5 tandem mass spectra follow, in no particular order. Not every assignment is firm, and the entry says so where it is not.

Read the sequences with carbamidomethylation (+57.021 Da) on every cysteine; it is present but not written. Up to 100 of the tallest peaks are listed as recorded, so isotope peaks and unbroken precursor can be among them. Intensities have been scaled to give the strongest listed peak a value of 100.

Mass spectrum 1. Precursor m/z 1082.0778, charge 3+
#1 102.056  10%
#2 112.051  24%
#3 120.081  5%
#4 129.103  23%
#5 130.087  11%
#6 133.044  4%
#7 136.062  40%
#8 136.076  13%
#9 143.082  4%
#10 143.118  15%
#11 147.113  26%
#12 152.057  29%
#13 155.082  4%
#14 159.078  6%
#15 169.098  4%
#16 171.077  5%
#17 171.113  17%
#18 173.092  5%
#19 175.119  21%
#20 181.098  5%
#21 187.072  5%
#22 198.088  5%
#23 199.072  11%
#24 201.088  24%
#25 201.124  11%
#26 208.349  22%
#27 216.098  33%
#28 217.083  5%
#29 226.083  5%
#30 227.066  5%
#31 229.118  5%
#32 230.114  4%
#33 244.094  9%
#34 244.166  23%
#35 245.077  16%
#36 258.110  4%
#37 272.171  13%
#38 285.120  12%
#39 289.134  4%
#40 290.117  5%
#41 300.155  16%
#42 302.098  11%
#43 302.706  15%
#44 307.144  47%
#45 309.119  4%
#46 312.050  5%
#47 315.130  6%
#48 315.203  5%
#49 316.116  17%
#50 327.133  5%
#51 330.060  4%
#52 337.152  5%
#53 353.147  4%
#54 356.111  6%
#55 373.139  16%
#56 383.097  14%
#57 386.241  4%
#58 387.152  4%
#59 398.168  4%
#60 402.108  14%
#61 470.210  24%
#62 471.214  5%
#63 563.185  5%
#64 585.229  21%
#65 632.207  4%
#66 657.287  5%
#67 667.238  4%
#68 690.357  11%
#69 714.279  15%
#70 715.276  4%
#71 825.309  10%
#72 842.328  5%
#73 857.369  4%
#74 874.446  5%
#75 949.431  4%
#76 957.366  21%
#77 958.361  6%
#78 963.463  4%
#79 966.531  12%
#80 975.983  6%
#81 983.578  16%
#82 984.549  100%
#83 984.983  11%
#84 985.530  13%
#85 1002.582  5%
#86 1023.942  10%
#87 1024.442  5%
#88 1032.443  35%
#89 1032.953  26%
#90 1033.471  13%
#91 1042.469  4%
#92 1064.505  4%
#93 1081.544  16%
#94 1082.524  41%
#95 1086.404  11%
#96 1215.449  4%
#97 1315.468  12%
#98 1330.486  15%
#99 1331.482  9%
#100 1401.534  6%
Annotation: 307.144: y2, 216.098: b2, 147.113: y1, 470.210: y3, 129.103: y1-H2O, 957.366: y7, 585.229: y4, 316.116: int. AED, 373.139: int. EDQ, 300.155: int. DIA, 714.279: y5, 1330.486: y10, 383.097: b3, 136.076: immonium Y, 1315.468: b13, 285.120: b3-H3PO4, 1086.404: y8, 130.087: y1-NH3, 199.072: b2-NH3, 102.056: immonium E, 825.309: y6-NH3, 1331.482: y10 M+1, 315.130: int. AEN, 958.361: y7 M+1, 842.328: y6, 198.088: b2-H2O, 657.287: b7-H3PO4, 563.185: b5-H2O, 471.214: y3 M+1, 290.117: y2-NH3, 133.044: immonium C(cam), 1215.449: y9, 289.134: y2-H2O, 387.152: int. AAED, 715.276: y5 M+1, 230.114: int. SAA
Candidate sequences: {"TNS(ph)PTSSSSAAEDIAENTADEEDQEDYCK": "firm"}
Error: -2.4 ppm; Order not fixed by the main ion series: T1-N2, P4-D13, I14-A19

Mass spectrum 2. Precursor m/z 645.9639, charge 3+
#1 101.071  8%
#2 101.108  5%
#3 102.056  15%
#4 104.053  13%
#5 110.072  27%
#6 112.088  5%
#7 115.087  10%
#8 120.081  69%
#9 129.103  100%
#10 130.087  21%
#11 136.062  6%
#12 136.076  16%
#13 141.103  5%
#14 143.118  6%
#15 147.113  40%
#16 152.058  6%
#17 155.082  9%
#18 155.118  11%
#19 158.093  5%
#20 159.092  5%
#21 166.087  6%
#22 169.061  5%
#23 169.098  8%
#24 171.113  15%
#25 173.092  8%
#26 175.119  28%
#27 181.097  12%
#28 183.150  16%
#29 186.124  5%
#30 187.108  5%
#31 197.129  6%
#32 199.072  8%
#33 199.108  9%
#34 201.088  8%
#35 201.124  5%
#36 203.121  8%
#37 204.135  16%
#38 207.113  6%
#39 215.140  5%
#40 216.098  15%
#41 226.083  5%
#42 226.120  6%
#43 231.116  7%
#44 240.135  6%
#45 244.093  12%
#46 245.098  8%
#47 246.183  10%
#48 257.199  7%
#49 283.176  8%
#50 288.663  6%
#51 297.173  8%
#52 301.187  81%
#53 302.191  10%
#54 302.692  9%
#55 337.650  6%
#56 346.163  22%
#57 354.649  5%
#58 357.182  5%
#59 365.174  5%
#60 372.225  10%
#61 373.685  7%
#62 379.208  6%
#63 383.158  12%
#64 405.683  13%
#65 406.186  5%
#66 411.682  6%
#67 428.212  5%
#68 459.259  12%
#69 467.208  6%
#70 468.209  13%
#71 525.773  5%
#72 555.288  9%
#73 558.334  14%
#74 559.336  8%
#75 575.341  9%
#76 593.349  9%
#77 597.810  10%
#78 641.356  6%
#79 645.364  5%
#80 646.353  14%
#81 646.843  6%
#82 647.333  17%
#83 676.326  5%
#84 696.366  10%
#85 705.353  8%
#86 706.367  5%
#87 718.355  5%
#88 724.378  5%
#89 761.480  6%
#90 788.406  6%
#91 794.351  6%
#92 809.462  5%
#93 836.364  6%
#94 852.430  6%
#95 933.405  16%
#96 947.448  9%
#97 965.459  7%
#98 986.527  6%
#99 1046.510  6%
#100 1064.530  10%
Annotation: 129.103: b2++, 301.187: y3, 120.081: immonium F, 147.113: y1, 130.087: y1-NH3, 204.135: y2, 558.334: y6, 104.053: immonium M, 459.259: y5, 302.191: y3 M+1, 372.225: y4, 283.176: y3-H2O, 559.336: y6 M+1, 705.353: y7, 257.199: b2, 641.356: y7-CH4SO, 226.120: int. APG, 852.430: y8, 986.527: y10-CH4SO, 187.108: y2-NH3, 186.124: y2-H2O, 525.773: y10++, 101.108: a1, 706.367: y7 M+1
Candidate sequences: {"KKSS(ph)PMM(ox)PTFM(ox)VSAPGK": "tentative", "KKSS(ph)PM(ox)MPTFM(ox)VSAPGK": "speculative", "KKS(ph)SPMM(ox)PTFM(ox)VSAPGK": "speculative"}

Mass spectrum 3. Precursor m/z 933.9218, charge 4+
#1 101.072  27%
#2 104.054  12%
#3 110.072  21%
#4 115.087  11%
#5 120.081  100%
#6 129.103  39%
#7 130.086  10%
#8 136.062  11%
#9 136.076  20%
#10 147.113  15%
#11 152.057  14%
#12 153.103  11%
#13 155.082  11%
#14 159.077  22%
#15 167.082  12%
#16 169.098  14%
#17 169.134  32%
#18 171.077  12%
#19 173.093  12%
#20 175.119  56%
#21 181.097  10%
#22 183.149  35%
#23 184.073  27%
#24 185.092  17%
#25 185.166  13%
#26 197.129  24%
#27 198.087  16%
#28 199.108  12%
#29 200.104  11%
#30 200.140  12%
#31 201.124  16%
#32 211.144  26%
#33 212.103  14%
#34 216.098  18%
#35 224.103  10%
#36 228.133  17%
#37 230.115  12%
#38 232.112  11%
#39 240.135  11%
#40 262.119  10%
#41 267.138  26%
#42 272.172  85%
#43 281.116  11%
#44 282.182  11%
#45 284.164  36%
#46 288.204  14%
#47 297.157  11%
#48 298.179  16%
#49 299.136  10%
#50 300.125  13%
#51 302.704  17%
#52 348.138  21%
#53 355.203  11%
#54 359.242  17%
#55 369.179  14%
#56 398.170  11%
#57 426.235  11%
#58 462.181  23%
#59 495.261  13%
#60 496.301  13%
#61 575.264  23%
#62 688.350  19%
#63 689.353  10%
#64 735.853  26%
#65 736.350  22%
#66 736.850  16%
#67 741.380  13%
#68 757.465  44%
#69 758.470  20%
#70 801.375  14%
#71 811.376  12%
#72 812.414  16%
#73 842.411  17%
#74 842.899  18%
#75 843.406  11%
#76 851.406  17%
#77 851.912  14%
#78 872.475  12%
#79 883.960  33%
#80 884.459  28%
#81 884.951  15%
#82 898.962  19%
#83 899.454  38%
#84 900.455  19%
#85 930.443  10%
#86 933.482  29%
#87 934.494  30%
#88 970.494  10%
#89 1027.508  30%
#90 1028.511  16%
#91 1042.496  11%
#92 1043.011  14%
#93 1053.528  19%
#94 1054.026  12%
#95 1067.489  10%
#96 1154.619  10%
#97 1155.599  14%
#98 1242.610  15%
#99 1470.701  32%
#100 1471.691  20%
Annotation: 120.081: immonium F, 175.119: y1, 899.454: y8, 284.164: int. SPV, 1470.701: y14, 1027.508: y10, 101.072: immonium Q, 735.853: y14++, 575.264: b5-H3PO4, 462.181: b4-H3PO4, 736.350: y14++ M+1, 110.072: immonium H, 348.138: b3-H3PO4, 1471.691: y14 M+1, 900.455: y8 M+1, 688.350: b6-H3PO4, 216.098: int. GAS, 359.242: y3, 298.179: int. PVT, 812.414: y7, 198.087: int. GAS-H2O, 736.850: y14++ M+2, 1028.511: y10 M+1, 1242.610: y12, 1043.011: y21++ M+1, 288.204: y2, 212.103: int. TGA-H2O, 496.301: y4, 741.380: y6, 230.115: int. TGA, 104.054: immonium M, 355.203: int. PVTG, 1042.496: y21++, 426.235: int. PVTGA, 689.353: b6-H3PO4 M+1, 970.494: y9
Candidate sequences: {"S(ph)MFNLLCVSETAQSPVTGASTPMSQGASANMHALR isolated at M+1": "good"}
Order not fixed by the main ion series: S1-S14, P15-T21, P22-M23, S24-Q25, N30-M31

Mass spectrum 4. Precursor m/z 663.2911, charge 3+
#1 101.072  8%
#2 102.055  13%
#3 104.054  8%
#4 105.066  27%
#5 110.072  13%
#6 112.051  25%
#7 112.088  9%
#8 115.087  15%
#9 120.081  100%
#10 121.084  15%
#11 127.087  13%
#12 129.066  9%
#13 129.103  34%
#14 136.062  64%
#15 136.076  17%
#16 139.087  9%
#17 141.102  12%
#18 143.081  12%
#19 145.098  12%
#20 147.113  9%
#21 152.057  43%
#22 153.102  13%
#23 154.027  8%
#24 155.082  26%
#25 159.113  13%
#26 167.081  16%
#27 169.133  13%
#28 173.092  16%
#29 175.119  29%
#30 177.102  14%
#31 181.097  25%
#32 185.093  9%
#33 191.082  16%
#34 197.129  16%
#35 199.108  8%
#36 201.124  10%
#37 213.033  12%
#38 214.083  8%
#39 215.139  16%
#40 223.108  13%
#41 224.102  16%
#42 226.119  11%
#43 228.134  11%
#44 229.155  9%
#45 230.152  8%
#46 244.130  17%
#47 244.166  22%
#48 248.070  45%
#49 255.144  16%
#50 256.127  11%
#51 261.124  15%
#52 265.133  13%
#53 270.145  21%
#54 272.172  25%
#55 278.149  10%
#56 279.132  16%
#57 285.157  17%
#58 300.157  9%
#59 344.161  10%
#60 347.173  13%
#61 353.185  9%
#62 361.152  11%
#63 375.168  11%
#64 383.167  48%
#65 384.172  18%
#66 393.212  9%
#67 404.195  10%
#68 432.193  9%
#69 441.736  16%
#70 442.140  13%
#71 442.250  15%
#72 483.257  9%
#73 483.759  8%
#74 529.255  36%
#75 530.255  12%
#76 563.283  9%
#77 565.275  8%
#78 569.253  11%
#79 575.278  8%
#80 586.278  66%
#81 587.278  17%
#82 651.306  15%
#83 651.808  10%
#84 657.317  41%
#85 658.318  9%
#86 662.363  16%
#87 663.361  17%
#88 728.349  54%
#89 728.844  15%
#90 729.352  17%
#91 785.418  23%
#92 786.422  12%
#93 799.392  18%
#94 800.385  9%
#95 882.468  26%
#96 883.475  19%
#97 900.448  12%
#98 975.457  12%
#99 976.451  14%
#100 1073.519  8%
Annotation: 586.278: y5, 728.349: y7, 248.070: b2, 657.317: y6, 529.255: y4, 175.119: y1, 272.172: y2, 799.392: y8, 587.278: y5 M+1, 244.130: int. ATA, 729.352: y7 M+1, 255.144: y2-NH3, 265.133: y4++, 900.448: y9, 530.255: y4 M+1, 361.152: b3, 569.253: y5-NH3, 226.119: int. AGP, 375.168: int. CLT, 658.318: y6 M+1, 800.385: y8 M+1, 112.088: immonium R-NH3
Candidate sequences: {"SCLTS(ph)SSITATAAAGPCPR": "speculative", "SCLTSSS(ph)ITATAAAGPCPR": "speculative", "SCLTSSSIT(ph)ATAAAGPCPR": "speculative", "SCLTSS(ph)SITATAAAGPCPR": "speculative"}

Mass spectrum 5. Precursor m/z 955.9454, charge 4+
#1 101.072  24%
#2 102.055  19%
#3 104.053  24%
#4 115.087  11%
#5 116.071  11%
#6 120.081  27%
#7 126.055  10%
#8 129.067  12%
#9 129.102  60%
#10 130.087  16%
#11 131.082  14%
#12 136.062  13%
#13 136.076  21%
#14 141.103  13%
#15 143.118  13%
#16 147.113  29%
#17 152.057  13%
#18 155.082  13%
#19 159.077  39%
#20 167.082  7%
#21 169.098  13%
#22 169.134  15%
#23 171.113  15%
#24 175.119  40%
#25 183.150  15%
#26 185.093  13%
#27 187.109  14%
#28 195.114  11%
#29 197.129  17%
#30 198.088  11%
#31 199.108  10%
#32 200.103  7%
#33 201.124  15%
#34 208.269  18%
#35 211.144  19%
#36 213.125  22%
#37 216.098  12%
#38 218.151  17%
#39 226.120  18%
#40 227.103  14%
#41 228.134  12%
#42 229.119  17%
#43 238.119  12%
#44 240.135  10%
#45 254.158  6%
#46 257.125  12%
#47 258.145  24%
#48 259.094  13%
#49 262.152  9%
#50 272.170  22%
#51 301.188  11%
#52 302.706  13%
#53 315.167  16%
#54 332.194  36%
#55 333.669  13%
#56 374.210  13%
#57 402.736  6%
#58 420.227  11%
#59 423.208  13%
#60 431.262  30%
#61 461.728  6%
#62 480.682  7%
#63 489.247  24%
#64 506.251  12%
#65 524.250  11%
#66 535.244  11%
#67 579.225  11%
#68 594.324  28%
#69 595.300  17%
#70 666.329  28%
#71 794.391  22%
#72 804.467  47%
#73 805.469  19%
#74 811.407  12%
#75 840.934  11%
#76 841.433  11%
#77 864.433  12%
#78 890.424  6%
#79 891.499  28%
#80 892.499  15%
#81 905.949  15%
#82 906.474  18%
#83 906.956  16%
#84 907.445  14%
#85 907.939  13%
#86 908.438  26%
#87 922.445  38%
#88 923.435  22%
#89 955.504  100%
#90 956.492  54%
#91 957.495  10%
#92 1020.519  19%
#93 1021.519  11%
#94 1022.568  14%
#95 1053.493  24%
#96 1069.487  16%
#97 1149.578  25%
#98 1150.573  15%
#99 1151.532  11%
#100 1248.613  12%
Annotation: nothing assigned
Candidate sequences: unidentified

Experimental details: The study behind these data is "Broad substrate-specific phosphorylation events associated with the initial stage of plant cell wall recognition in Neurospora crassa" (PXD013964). Biological source: Neurospora crassa. Acquisition was done on Q Exactive.